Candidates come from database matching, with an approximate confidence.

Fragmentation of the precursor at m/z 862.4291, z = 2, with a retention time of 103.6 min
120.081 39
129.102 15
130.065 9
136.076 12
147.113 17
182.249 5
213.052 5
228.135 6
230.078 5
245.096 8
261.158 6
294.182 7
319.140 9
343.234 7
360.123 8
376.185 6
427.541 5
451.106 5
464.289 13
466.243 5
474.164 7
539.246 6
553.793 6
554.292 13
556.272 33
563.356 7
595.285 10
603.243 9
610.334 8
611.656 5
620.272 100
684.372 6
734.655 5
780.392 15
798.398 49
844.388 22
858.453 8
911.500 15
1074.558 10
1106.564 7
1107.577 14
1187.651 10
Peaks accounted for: y1 (147.113); y2 (294.182); y4 (464.289); y5 (563.356); y8 (911.500); y9 (1074.558); y10 (1187.651); b3 (319.140); y1-H2O (129.102); imm F (120.081); imm Y (136.076)
Proposed peptides:
1. FGNAM(+15.99)LYGYQVGLFK | 0.99
Elemental formula: C82H118N18O21S; Precursor mass error: -0.2 ppm; Intensity explained: 28%; Bonds covered: 8 of 14; Protein: Serine beta-lactamase-like protein LACTB, mitochondrial (LACTB, P83111); Location: 410-424; Precursor neutral mass: 1722.844 Da; Residues the ladder does not order: F1-N3, A4-M5, G8-Q10, G12-L13

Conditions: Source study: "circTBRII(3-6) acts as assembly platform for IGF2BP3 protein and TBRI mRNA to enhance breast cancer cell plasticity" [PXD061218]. Source organism: Homo sapiens. Experimental condition: strain: MDA-MB-231; material: cell lysate; extract: RNA pull-down with biotinylated antisense probe, on-bead tryptic digest. The protease used was trypsin. Spectra from Orbitrap Exploris 480, fragmentation method HCD.